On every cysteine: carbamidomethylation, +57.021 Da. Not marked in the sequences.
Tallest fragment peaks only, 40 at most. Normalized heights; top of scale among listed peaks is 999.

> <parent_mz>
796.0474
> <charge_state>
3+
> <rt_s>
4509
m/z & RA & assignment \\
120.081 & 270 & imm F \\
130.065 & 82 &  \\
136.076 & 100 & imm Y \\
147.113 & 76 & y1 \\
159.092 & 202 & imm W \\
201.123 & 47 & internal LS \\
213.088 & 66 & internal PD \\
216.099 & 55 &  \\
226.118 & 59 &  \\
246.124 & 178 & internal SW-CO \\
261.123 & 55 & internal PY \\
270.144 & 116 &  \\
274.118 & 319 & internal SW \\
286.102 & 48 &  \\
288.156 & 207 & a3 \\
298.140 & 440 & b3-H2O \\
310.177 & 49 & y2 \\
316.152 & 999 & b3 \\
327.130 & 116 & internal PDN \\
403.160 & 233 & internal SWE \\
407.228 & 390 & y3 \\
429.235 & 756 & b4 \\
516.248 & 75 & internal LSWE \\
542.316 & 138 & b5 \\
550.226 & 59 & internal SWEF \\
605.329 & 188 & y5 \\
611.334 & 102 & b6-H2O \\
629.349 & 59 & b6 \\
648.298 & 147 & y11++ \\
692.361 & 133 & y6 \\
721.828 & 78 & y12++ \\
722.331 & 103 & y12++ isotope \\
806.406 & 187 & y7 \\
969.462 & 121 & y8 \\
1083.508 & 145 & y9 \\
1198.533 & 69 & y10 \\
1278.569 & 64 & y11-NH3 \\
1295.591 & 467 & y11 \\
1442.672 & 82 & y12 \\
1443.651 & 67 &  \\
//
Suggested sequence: [+27.9949]-TSVLLSWEFPDNYNSPTPYK [probable, 90%]
Theoretical neutral mass: 2385.1165 Da
Precursor mass error: +1.6 ppm
Matched intensity: 94%
Backbone bonds with an ion: 15 of 19
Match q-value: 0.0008

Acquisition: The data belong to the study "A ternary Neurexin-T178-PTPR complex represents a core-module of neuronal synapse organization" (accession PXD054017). Species listed for the study: Mus musculus and Rattus norvegicus. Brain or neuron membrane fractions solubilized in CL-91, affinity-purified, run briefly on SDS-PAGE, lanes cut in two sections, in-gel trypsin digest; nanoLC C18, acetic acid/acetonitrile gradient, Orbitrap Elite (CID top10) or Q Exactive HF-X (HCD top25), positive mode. Peptides were produced with trypsin as the protease.